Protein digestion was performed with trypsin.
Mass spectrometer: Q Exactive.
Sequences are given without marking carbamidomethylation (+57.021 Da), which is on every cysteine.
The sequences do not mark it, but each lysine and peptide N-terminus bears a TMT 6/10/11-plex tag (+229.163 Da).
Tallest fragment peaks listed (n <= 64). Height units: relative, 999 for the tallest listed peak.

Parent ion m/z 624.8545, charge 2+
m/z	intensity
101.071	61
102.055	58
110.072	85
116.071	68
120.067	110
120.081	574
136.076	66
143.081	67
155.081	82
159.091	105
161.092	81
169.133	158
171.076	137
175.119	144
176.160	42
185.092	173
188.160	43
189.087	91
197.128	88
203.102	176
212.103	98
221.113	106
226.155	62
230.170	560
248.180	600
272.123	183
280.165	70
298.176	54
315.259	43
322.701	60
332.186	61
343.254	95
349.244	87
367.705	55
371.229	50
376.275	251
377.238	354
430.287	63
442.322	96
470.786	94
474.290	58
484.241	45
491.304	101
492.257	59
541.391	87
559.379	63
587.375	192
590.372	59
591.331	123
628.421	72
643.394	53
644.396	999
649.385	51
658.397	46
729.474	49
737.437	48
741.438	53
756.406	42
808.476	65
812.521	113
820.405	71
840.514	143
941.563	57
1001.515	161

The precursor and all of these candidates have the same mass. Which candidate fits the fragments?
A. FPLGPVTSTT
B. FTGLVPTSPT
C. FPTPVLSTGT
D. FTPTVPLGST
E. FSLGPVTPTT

Select A (FPLGPVTSTT). Per candidate, the matched b and y ions number 8 for A, 2 for B, 3 for C, 2 for D and 3 for E.

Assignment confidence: very strong
Assigned peaks: 120.067 is y1 | 221.113 is y2 | 377.238 is b1 | 474.290 is b2 | 587.375 is b3 | 644.396 is b4 | 840.514 is b6 | 941.563 is b7 | 102.055 is y1-H2O | 203.102 is y2-H2O | 349.244 is a1 | 559.379 is a3 | 812.521 is a6 | 280.165 is internal PVT-H2O | 298.176 is internal PVT | 120.081 is imm. F | 230.170 is cleaved tag